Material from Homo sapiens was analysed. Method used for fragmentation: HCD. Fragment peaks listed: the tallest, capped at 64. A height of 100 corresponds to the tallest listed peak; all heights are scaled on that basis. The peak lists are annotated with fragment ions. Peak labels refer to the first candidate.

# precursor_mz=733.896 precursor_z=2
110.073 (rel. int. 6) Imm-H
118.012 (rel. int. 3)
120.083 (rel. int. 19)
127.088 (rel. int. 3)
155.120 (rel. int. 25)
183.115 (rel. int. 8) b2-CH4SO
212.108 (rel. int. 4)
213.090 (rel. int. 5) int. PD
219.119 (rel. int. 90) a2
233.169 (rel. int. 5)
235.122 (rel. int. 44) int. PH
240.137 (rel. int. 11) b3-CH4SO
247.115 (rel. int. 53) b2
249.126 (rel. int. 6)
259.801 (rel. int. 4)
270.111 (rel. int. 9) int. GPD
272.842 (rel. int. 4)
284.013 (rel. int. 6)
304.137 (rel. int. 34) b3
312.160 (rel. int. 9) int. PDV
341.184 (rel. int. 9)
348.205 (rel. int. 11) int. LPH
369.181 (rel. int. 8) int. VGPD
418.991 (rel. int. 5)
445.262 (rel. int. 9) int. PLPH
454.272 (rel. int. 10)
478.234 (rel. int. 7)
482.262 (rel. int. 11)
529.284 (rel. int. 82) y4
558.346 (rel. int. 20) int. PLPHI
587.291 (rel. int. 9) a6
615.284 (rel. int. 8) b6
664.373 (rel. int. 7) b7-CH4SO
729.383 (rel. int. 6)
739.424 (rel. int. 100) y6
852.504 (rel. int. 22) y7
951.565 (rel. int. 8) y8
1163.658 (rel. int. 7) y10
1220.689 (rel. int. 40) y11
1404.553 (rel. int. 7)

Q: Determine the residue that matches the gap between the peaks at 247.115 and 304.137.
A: The interval measures 57.022 and matches glycine (G), residue mass 57.021.

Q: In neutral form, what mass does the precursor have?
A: Computed: 1465.777 Da. Method: (m/z − 1.00728) × 2.

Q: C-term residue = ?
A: Tyrosine [Y].

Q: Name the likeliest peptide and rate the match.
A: M[Oxidation]VGPDVIPLPHIY
P(correct): 0.99

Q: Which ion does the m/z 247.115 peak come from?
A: The m/z 247.115 peak is b2, meaning the first 2 residues (MV), charge 1+.